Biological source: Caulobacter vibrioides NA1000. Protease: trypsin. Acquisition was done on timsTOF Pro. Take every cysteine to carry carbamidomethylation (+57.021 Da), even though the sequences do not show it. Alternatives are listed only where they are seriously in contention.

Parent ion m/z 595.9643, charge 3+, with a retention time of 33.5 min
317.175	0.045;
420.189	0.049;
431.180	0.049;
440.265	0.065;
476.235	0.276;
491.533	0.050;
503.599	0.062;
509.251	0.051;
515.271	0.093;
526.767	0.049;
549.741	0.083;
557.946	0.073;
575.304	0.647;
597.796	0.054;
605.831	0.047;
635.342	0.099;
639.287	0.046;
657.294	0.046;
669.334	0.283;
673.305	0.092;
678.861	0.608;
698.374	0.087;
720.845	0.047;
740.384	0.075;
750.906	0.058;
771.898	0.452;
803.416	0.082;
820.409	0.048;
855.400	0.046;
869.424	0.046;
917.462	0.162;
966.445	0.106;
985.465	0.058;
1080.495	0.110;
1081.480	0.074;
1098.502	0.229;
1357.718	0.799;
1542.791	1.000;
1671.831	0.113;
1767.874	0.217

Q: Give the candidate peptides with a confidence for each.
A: GGEWSRPVNDIVEEAK (secure, 99%)

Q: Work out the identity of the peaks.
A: y13 (1542.791) | y5 (575.304) | y12^2+ (678.861) | y13^2+ (771.898) | y4 (476.235) | b10 (1098.502) | y8 (917.462) | y14 (1671.831) | b10-H2O (1080.495) | b9-NH3 (966.445) | y11^2+ (635.342) | b6 (673.305) | y7 (803.416) | b10-NH3 (1081.480) | y14^3+ (557.946) | b8 (869.424)